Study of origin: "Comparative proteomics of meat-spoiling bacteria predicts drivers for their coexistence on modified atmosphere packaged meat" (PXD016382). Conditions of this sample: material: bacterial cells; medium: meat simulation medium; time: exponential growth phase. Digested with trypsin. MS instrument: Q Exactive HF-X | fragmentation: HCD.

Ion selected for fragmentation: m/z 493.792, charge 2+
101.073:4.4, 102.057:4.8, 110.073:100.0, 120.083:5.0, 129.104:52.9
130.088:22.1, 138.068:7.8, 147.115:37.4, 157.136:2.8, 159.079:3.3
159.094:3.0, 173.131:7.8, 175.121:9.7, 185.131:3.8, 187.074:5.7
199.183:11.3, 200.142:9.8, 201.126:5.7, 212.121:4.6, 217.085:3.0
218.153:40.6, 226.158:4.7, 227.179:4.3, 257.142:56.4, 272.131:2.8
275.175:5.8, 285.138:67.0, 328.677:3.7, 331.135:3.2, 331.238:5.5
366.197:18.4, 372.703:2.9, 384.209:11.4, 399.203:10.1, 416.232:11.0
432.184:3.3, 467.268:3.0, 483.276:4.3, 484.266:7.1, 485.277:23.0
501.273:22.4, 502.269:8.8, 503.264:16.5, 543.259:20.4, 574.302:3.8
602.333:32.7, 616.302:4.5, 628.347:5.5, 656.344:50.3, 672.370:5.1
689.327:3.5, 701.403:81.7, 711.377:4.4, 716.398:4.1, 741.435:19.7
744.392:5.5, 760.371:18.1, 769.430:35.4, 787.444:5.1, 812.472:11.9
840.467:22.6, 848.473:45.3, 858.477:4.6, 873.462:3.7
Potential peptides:
  RGAEELIAK [secure, 99%]
Modified residues: none
Calculated monoisotopic mass: 985.5556 Da
Intensity explained: 36%
Backbone bonds with an ion: 4 of 8
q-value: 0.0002
Order not fixed by the main ion series: R1-E5
Identified fragments: {"102.057": "immonium E", "129.104": "y(1)-H2O", "130.088": "y(1)-NH3", "147.115": "y(1)", "200.142": "y(2)-H2O", "201.126": "y(2)-NH3", "218.153": "y(2)", "272.131": "b(5)++", "328.677": "b(6)++", "331.238": "y(3)", "485.277": "precursor-NH3++", "543.259": "b(5)", "628.347": "a(6)", "656.344": "b(6)", "741.435": "a(7)", "769.430": "b(7)", "812.472": "a(8)", "840.467": "b(8)"}
Probably mixed in: HFVVSPGSR (2+), giving y(1) 175.121, b(2) 285.138, b(3) 384.209, y(4) 416.232, b(4) 483.276, y(5) 503.264, y(6) 602.333, y(7) 701.403, y(8) 848.473